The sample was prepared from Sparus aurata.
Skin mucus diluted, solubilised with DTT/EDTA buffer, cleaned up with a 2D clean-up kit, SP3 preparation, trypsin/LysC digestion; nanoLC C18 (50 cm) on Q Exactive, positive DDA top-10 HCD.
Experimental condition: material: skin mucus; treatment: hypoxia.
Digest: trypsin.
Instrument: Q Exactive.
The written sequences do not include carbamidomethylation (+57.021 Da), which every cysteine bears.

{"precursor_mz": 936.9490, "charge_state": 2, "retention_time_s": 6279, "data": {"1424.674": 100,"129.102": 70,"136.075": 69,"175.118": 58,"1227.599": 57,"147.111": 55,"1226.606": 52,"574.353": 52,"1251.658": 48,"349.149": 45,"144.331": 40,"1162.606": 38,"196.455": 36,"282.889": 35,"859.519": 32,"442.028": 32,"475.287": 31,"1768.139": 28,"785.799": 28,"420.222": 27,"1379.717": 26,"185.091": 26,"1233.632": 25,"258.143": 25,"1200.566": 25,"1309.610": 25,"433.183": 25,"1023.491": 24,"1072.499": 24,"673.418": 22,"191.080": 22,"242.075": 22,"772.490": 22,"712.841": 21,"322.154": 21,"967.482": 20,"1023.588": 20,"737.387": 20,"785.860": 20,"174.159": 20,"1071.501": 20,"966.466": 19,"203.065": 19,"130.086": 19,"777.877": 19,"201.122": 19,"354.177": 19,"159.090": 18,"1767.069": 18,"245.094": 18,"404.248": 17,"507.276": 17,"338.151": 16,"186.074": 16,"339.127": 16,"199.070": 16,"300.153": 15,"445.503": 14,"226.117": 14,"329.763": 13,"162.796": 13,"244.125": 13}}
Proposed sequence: SDSGFQDNYSVVVASGLK, 0.99
Modifications: none | Molecular formula: C81H125N21O30 | Error: -3.6 ppm | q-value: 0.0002 | Protein: Dual E2 ubiquitin-conjugating enzyme/E3 ubiquitin-protein ligase BIRC6 (BIRC6, A0A671VE82) | Position in protein: 3998-4015 | Species: Sparus aurata | Observed mass: 1871.883 Da
Peak assignments:
129.102: y1-H2O
130.086: y1-NH3
136.075: Imm-Y
147.111: y1
203.065: b2
258.143: int. VAS
404.248: y4
475.287: y5
574.353: y6
673.418: y7
772.490: y8
859.519: y9
1233.632: y12-H2O
1251.658: y12
1379.717: y13